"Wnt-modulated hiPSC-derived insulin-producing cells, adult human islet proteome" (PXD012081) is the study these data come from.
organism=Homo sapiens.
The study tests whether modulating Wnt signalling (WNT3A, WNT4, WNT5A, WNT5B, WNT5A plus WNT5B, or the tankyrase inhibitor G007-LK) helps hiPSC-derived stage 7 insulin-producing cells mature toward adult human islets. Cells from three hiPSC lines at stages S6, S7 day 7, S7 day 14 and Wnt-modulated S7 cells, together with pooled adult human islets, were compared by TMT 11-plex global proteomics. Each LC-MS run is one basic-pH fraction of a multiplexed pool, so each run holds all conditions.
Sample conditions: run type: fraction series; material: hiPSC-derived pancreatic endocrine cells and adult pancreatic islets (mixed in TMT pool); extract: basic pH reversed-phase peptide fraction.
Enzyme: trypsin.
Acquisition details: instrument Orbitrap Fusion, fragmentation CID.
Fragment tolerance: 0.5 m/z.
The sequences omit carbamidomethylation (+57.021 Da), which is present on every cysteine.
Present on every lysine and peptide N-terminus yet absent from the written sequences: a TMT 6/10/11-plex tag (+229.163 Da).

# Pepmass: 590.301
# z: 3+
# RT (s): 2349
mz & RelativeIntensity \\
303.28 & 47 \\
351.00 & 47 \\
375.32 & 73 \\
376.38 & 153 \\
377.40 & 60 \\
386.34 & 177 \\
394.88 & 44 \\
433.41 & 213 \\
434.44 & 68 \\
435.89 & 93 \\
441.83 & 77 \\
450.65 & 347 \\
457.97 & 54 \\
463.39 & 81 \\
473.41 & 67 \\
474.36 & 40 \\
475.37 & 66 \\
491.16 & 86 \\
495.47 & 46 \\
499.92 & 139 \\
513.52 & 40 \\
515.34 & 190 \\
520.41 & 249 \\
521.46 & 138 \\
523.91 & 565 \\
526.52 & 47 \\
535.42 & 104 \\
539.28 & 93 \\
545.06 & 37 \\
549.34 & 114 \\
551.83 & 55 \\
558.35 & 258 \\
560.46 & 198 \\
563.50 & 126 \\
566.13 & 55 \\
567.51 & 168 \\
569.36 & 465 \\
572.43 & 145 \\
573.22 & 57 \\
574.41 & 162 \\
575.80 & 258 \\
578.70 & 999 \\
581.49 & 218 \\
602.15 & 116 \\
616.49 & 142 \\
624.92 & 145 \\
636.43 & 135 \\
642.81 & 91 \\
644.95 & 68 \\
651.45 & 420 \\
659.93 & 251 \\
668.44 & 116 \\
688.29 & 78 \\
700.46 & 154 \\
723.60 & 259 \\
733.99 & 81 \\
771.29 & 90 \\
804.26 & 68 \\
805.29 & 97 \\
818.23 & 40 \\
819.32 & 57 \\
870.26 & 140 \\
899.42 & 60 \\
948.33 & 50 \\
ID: ENLNAQM[Oxidation]SSVFQR (confident)
Modified residues: oxidation on M7; Formula: C71[13C]4H122N21[15N]O25S; Calculated monoisotopic mass: 1767.8777 Da; Bonds covered: 8 of 12; Observed mass: 1767.881 Da; Order not fixed by the main ion series: E1-N2, L3-N4, V10-F11, Q12-R13
Fragment ions:
303.28: y2+
433.41: y3-NH3+
434.44: y3-NH3+ isotope
435.89: y7++
450.65: b6++
473.41: b2+
499.92: y8++
523.91: b7++
535.42: y9++
549.34: y4+
558.35: b8-H2O++ or a3+
567.51: b8++
569.36: b3-NH3+
602.15: b9-H2O++
636.43: y5+
651.45: b10-H2O++
700.46: b4+
723.60: y6+
733.99: b11++